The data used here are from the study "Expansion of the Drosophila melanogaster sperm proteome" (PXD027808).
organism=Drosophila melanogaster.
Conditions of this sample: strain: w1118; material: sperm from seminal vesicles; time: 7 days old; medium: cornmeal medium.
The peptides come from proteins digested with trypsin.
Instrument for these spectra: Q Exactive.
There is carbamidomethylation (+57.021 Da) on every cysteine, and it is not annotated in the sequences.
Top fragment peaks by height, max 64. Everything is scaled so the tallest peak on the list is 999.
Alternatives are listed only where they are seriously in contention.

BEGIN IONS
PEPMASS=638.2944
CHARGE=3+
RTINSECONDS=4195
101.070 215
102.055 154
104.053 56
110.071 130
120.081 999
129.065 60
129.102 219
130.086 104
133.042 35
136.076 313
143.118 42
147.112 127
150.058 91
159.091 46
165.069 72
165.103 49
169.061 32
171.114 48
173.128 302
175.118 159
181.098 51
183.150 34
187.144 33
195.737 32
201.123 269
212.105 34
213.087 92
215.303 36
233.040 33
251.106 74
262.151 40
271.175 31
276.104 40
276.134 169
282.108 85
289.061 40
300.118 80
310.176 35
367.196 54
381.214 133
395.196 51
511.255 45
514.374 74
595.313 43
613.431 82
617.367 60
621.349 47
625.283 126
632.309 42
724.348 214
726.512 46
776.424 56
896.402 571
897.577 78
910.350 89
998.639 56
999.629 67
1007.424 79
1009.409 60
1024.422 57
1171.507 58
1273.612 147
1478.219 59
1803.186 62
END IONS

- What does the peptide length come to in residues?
  Its length is 17 residues.

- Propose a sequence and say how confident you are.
  1) TVEPDSIFQGDVDEAYK	0.90

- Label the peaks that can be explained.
  101.07: imm. Q
102.06: imm. E
120.08: imm. F
129.10: y1-H2O
130.09: y1-NH3
136.08: imm. Y
147.11: y1
173.13: a2
201.12: b2
213.09: int. PD
276.13: int. FQ
282.11: int. PDS-H2O
300.12: int. PDS
310.18: y2
381.21: y3
625.28: y5
724.35: y6
896.40: y8
1007.42: y9-NH3
1171.51: y10

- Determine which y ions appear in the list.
  y1, y2, y3, y5, y6, y8 and y10.